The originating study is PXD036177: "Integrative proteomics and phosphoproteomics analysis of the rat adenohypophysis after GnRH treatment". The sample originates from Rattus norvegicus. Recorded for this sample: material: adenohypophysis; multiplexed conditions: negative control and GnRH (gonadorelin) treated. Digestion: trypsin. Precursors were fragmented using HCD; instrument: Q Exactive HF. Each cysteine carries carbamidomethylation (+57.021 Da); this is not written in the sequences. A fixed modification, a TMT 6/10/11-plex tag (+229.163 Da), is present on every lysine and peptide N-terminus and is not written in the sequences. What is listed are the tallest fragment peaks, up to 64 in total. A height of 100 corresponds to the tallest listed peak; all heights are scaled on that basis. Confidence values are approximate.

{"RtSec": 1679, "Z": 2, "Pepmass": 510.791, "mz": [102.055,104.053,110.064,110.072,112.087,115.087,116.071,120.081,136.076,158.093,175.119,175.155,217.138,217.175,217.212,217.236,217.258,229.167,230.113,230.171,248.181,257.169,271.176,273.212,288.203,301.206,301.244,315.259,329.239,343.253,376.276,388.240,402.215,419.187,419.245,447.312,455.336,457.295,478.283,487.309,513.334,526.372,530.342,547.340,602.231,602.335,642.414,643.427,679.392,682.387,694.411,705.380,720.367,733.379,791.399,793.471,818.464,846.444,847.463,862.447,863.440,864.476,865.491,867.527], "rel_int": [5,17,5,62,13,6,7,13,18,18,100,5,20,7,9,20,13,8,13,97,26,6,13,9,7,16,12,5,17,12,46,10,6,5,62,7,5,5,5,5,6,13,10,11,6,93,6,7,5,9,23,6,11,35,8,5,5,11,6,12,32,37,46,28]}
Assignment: ASVN(+0.98)MLR
Assignment confidence: 99%
Elemental formula: C40[13C]4H78N11[15N]O13S
Monoisotopic mass: 1019.5637 Da
Matched intensity: 44%
Backbone bonds with an ion: 6 of 6
Observed mass: 1019.567 Da
Residues the ladder does not order: none
Labelled peaks: 104.053 is immonium M | 112.087 is immonium R-NH3 | 158.093 is y1-NH3 | 175.119 is y1 | 230.171 is intact tag | 271.176 is y2-NH3 | 273.212 is a1 | 288.203 is y2 | 301.206 is b1 | 388.240 is b2 | 402.215 is y3-NH3 | 419.245 is y3 | 487.309 is b3 | 602.335 is b4 | 705.380 is a5 | 720.367 is y6 | 733.379 is b5